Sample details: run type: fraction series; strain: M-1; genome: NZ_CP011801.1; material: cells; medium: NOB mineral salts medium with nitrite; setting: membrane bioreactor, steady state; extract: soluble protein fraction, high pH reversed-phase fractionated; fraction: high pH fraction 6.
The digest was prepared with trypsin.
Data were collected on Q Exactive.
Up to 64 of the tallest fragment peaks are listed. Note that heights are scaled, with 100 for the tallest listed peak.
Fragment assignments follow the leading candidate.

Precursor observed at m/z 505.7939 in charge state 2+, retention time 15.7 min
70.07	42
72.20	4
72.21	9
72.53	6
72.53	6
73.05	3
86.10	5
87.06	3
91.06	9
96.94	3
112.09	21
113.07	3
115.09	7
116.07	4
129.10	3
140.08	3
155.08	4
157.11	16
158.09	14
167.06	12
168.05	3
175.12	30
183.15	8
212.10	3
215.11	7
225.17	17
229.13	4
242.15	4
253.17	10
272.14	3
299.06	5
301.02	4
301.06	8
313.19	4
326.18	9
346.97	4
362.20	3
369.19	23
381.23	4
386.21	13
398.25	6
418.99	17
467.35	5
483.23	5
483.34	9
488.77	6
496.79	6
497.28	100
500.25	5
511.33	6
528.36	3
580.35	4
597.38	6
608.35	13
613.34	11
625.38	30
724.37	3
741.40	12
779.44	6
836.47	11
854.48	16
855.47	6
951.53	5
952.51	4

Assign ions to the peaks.
  175.12 y1
  386.21 y4
  500.25 y5
  613.34 y6
  741.40 y7
  854.48 y8
  398.25 b3
  511.33 b4
  625.38 b5
  313.19 b5(2+)
  779.44 b7
  836.47 b8
  157.11 y1-18
  158.09 y1-17
  215.11 y2-17
  272.14 y3-17
  369.19 y4-17
  483.23 y5-17
  724.37 y7-17
  253.17 b2-17
  381.23 b3-17
  608.35 b5-17
  483.34 a4
  597.38 a5
  496.79 precursor-18(2+)
  497.28 precursor-17(2+)
  155.08 internal-PG
  212.10 internal-NP
  242.15 internal-LQ
  70.07 imm. P
  86.10 imm. L/I
  87.06 imm. N
  112.09 imm. R-17

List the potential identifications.
RLQINPGGR (prob. 99%)